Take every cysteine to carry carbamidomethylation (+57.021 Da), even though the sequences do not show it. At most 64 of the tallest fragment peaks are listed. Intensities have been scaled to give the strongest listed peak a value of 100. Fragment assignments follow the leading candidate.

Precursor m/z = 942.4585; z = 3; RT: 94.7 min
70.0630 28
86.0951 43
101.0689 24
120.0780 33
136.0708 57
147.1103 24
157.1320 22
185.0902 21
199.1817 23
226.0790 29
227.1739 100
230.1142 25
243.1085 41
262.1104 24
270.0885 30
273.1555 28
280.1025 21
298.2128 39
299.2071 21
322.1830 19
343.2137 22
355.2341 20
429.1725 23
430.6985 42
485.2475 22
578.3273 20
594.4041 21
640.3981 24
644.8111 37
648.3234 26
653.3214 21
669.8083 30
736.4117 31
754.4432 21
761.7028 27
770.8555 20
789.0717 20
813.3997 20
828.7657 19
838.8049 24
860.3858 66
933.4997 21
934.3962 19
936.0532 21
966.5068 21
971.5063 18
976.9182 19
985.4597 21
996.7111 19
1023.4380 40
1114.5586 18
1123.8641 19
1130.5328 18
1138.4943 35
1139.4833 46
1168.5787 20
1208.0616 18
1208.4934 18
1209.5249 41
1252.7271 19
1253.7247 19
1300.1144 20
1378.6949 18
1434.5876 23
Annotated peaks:
322.1830: y2 +FR
485.2475: y3 +Y
648.3234: y4 +Y
860.3858: y6 +PD
430.6985: y6^2
1023.4380: y7 +Y
1138.4943: y8 +D
1300.1144: y22^2
227.1739: b2 +IL
298.2128: b3 +A
640.3981: b7
754.4432: b8 +N
199.1817: a2
230.1142: internal GTA
355.2341: internal LAIG
70.0630: imm P
86.0951: imm L/I
101.0689: imm Q
120.0780: imm F
Candidate: ILAIGTANPSNFFNQVDYPDYYFR
Estimated probability: 0.90
Modified residues: none
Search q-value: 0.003
From protein: Stilbene synthase 1 (STS1, A0A1B2LQS7)
Position in protein: 25-48
Observed mass: 2824.354 Da
Peptide ends: one end was not made by the enzyme

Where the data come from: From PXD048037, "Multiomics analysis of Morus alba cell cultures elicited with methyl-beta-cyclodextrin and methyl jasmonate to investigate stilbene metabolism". Sample: Morus alba. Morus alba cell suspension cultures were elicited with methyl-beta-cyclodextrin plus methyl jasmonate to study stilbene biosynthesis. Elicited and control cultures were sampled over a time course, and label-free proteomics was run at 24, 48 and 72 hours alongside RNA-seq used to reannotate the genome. Experimental condition: material: suspension culture cells; extract: total protein, phenol extraction, tryptic digest; time: 72 h. Protein digestion was performed with trypsin. The peptide ions were fragmented by CID; the mass spectrometer was 6550 iFunnel Q-TOF LC/MS.